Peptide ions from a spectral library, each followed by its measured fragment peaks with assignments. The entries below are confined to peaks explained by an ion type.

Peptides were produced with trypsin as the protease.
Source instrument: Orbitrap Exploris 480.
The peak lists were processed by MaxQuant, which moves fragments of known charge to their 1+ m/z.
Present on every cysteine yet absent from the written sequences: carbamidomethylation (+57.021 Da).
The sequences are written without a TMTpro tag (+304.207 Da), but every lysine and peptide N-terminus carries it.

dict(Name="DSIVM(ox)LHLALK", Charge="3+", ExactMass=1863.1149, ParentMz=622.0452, data=[(110.071, 100, "immonium H"), (223.155, 15, "int LH-CO"), (251.150, 7, "int LH"), (305.213, 20, "intact tag"), (451.319, 79, "y1"), (558.803, 14, "b7 2+"), (564.403, 6, "y2"), (620.355, 14, "b3"), (635.439, 45, "y3"), (748.522, 15, "y4"), (802.459, 12, "b5-CH4SO"), (866.459, 27, "b5"), (885.580, 7, "y5"), (915.547, 18, "b6-CH4SO")])
Assignment confidence: 99%

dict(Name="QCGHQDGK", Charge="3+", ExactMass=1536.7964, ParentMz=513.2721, data=[(110.071, 100, "immonium H"), (507.224, 12, "b6-NH3 2+"), (508.338, 20, "y2"), (593.305, 19, "b2"), (623.366, 33, "y3"), (650.323, 41, "b3")])
Assignment confidence: 95%

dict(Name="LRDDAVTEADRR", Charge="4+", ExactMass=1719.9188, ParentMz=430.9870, data=[(112.087, 30, "immonium R-NH3"), (158.091, 8, "y1-NH3"), (166.114, 100, "y2 2+"), (175.119, 74, "y1"), (259.145, 12, "y4 2+"), (305.214, 23, "intact tag"), (438.248, 17, "b5 2+"), (500.256, 10, "y4-NH3"), (516.759, 10, "y9 2+"), (538.308, 13, "b7 2+"), (804.451, 64, "b4"), (917.479, 48, "y8"), (974.558, 31, "b6")])
Assignment confidence: 99%

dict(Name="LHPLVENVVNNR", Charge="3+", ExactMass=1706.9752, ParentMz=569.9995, data=[(110.071, 52, "immonium H"), (175.118, 11, "y1"), (183.149, 29, "int PL-CO"), (211.144, 20, "int PL"), (229.118, 4, "int VE"), (278.182, 36, "b2 2+"), (305.213, 17, "intact tag"), (326.707, 12, "b3 2+"), (383.251, 6, "b4 2+"), (386.179, 4, "y3-NH3"), (390.303, 11, "a1"), (418.298, 64, "b1"), (497.304, 6, "b6 2+"), (502.272, 19, "y4"), (527.362, 22, "a2"), (555.356, 100, "b2"), (601.341, 6, "y5"), (715.383, 25, "y6"), (844.426, 47, "y7"), (926.464, 5, "y8-NH3"), (943.493, 59, "y8"), (1056.581, 15, "y9"), (1153.628, 22, "y10")])
Assignment confidence: 99%

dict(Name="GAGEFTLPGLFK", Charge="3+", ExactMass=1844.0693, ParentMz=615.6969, data=[(120.080, 82, "immonium F"), (268.165, 34, "int LPG"), (305.214, 15, "intact tag"), (451.319, 100, "y1"), (490.292, 8, "b3"), (598.387, 30, "y2"), (619.335, 34, "b4"), (711.470, 5, "y3"), (766.403, 9, "b5"), (849.438, 7, "b6-H2O"), (865.542, 27, "y5"), (867.451, 13, "b6")])
Assignment confidence: 99%